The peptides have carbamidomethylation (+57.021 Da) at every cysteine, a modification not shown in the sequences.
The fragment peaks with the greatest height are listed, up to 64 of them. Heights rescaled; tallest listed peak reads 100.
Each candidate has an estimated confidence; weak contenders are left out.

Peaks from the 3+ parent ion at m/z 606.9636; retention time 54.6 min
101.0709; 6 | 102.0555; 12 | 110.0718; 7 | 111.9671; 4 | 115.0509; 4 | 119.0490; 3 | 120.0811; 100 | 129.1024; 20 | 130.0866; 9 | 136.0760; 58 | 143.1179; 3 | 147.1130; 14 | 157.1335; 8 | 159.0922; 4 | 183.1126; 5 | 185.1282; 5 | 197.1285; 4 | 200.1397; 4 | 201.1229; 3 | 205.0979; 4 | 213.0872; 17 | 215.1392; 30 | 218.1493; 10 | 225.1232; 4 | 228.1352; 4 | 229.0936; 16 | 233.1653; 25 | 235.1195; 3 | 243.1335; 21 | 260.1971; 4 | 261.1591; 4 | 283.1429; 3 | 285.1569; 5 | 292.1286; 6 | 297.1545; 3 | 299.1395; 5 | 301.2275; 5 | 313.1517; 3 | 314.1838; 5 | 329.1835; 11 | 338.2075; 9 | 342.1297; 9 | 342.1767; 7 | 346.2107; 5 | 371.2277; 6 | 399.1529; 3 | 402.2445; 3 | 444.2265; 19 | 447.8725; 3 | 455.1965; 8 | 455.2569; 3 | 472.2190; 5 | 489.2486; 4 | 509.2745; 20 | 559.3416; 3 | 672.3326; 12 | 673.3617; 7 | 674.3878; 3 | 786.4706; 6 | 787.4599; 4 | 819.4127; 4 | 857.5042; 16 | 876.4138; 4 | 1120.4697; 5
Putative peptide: FIGGNLPDEGFYYQAK
Est. probability: 99%
Runners-up: -
Modified residues: none | Calculated mass: 1817.8625 Da | Mass error: +3.6 ppm | Source protein: Putative sulfonate/nitrate transport systemsubstrate-binding protein (TPE_0913, S6A889)
Matched peaks: immonium Q = 101.0709, immonium E = 102.0555, internal GG = 115.0509, immonium F = 120.0811, y1-18 = 129.1024, y1-17 = 130.0866, immonium Y = 136.0760, y1 = 147.1130, y2-18 = 200.1397, y2-17 = 201.1229, internal GF = 205.0979, internal PD = 213.0872, y2 = 218.1493, internal NL = 228.1352, internal GGN = 229.0936, a2 = 233.1653, b2 = 261.1591, internal GNL = 285.1569, internal YQ = 292.1286, y3-17 = 329.1835, internal PDE = 342.1297, internal IGGN = 342.1767, y3 = 346.2107, internal PDEG = 399.1529, internal YYQ = 455.1965, b5-17 = 472.2190, b5 = 489.2486, y4 = 509.2745, y5 = 672.3326, y6 = 819.4127, y7 = 876.4138

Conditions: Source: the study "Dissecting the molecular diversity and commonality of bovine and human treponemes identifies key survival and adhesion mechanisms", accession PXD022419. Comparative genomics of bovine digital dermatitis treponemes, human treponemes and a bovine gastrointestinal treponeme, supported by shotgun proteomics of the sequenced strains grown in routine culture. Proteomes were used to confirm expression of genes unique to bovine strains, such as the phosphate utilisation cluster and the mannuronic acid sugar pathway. Sample details: organism: Treponema pedis; material: cell pellet. Protease used: trypsin. The measurements were made on Q Exactive.